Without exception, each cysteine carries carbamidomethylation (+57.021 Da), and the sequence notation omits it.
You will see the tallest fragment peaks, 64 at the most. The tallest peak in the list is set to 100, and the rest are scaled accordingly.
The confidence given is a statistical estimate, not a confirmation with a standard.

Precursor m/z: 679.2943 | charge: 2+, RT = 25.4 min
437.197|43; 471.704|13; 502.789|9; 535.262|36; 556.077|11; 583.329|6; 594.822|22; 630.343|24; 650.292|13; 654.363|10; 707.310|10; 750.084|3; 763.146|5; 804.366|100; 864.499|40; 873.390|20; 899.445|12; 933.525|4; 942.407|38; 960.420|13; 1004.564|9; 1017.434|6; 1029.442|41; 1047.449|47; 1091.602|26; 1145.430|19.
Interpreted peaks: y8 873.390, y9 960.420, y10-18 1029.442, y10 1047.449
Matches:
1. (+42.01)-MHSSSPSPTNDR (prob. 0.90)
Modifications: acetylation on the N-terminus | Calculated mass: 1356.5728 Da | Mass error: +0.9 ppm | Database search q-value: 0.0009 | From protein: Isoform 2 of Coenzyme Q-binding protein COQ10 homolog A, mitochondrial (COQ10A, Q96MF6-2) | Protein positions: 1-12

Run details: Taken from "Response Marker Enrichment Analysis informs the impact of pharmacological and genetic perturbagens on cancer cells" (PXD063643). Species: Homo sapiens. The digesting enzyme was trypsin. The instrument used was Q Exactive.